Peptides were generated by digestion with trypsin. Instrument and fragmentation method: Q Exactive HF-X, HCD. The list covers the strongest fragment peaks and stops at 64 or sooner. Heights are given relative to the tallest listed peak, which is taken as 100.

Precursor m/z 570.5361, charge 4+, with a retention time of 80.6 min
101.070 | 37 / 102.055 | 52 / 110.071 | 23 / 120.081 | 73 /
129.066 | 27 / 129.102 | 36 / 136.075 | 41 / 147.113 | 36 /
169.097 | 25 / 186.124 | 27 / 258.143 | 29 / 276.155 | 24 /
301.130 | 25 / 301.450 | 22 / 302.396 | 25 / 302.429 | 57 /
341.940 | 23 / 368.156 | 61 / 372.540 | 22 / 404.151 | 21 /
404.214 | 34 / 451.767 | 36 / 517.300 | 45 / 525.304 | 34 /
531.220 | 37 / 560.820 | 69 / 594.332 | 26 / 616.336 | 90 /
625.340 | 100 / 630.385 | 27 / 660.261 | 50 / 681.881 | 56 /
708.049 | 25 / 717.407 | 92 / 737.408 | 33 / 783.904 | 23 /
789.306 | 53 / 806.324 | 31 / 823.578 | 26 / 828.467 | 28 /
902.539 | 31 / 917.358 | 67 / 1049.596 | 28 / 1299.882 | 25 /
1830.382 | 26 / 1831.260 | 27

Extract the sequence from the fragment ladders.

The precursor's neutral mass is 2278.115 Da, given m/z 570.5361 and charge 4+.

y series | from C-terminus | start H2O + H+ (19.018):
y1 147.113: +128.095 = K
y2 276.155: +129.042 = E
y3 404.214: +128.059 = Q
y4 517.300: +113.086 = L/I
y5 630.385: +113.085 = L/I
y6 717.407: +87.022 = S
y7 902.539: +185.132 = K(+57.02)
y8 1049.596: +147.057 = F
From the end of the y ladder to the whole peptide (MH+): 1229.53 = an unread stretch

Reading from the N-terminal end, the b series starts at a proton (1.007):
b? 368.156: +367.149 = an unread stretch
b? 531.220: +163.064 = Y
b? 660.261: +129.041 = E
b? 789.306: +129.045 = E
b? 917.358: +128.052 = Q

b 917.358 plus y 1049.596 differs from the neutral mass plus two protons by 313.18 = an unread stretch

These singly charged ions give only part of the sequence: [gap 367.149]YEEQ[gap 313.18]FK[+57.0215]SLLQEK. Any L could be I.

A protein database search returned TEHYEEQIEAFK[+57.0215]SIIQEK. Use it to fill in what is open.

TEH weighs 367.149, for the gap of 367.149.
IEA weighs 313.164, for the gap of 313.18.
Peptide mass: 2278.112 Da (calculated).

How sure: 90%
Interpreted peaks: 101.07 imm(Q); 102.06 imm(E); 110.07 imm(H); 120.08 imm(F); 129.10 y1-H2O; 136.08 imm(Y); 147.11 y1; 258.14 y2-H2O; 276.16 y2; 301.13 internal HY; 368.16 b3; 404.21 y3; 451.77 y7++; 517.30 y4; 525.30 y8++; 531.22 b4; 560.82 y9++; 616.34 y10-H2O++; 625.34 y10++; 630.39 y5; 660.26 b5; 681.88 y11++; 717.41 y6; 737.41 y12-NH3++; 789.31 b6; 902.54 y7; 917.36 b7; 1049.60 y8